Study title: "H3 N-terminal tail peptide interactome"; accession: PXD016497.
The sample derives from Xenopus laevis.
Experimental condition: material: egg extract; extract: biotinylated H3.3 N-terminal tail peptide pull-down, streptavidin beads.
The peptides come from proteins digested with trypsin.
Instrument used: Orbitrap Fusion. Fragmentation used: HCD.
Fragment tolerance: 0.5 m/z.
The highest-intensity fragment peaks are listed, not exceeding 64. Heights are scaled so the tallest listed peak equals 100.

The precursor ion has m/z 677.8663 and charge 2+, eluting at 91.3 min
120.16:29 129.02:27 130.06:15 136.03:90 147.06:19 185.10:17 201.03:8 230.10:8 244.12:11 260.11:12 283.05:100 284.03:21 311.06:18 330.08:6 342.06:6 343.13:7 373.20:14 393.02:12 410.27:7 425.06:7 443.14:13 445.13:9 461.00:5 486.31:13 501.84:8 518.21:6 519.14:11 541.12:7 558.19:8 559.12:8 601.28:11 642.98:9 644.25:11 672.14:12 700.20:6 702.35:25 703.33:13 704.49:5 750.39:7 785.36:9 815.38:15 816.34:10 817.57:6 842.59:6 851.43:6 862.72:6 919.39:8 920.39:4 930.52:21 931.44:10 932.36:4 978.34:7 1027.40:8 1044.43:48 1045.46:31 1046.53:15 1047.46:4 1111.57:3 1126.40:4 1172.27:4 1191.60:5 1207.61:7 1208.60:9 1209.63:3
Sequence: FYNDLTDILLK - 99%
Modified residues: none; Theoretical neutral mass: 1353.7180 Da; Error: +0.0 ppm; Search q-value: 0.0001; Residues the ladder does not order: none
Ions assigned:
120.16 29 n/a
129.02 27 y(1)-H2O
130.06 15 n/a
136.03 90 imm Y
147.06 19 y(1)
185.10 17 n/a
201.03 8 n/a
230.10 8 n/a
244.12 11 n/a
260.11 12 y(2)
283.05 100 a(2)
284.03 21 n/a
311.06 18 b(2)
330.08 6 n/a
342.06 6 n/a
343.13 7 n/a
373.20 14 y(3)
393.02 12 n/a
410.27 7 n/a
425.06 7 b(3)
443.14 13 n/a
445.13 9 n/a
461.00 5 n/a
486.31 13 y(4)
501.84 8 n/a
518.21 6 n/a
519.14 11 n/a
541.12 7 n/a
558.19 8 n/a
559.12 8 n/a
601.28 11 y(5)
642.98 9 n/a
644.25 11 n/a
672.14 12 n/a
700.20 6 n/a
702.35 25 y(6)
703.33 13 y(6) M+1
704.49 5 n/a
750.39 7 n/a
785.36 9 n/a
815.38 15 y(7)
816.34 10 y(7) M+1
817.57 6 n/a
842.59 6 n/a
851.43 6 n/a
862.72 6 n/a
919.39 8 n/a
920.39 4 n/a
930.52 21 y(8)
931.44 10 y(8) M+1
932.36 4 n/a
978.34 7 n/a
1027.40 8 y(9)-NH3
1044.43 48 y(9)
1045.46 31 y(9) M+1
1046.53 15 n/a
1047.46 4 n/a
1111.57 3 n/a
1126.40 4 n/a
1172.27 4 n/a
1191.60 5 b(10)-NH3
1207.61 7 y(10)
1208.60 9 b(10)
1209.63 3 b(10) M+1